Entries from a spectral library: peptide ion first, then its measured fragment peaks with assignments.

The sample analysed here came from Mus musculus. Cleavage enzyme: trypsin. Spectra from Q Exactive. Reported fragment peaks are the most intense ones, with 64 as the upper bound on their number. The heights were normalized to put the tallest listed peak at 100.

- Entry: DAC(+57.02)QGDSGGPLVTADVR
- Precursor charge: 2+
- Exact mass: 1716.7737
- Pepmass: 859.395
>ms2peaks
• (129.102 14)
• (133.043 57) = Imm-C(cam)
• (175.119 33) = y1
• (178.064 8)
• (187.072 12) = b2
• (232.416 7)
• (272.069 7)
• (274.187 100) = y2
• (289.097 27) = int C(+57.02)Q
• (347.102 13) = b3
• (389.215 7) = y3
• (460.253 12) = y4
• (515.157 8) = b5-NH3
• (561.301 86) = y5
• (635.089 11)
• (660.375 12) = y6
• (782.887 11)
• (831.386 10)
• (870.503 24) = y8
• (927.530 11) = y9
• (984.542 36) = y10
• (1071.583 45) = y11
• (1243.637 45) = y13
• (1371.672 12) = y14
Estimated probability: 99%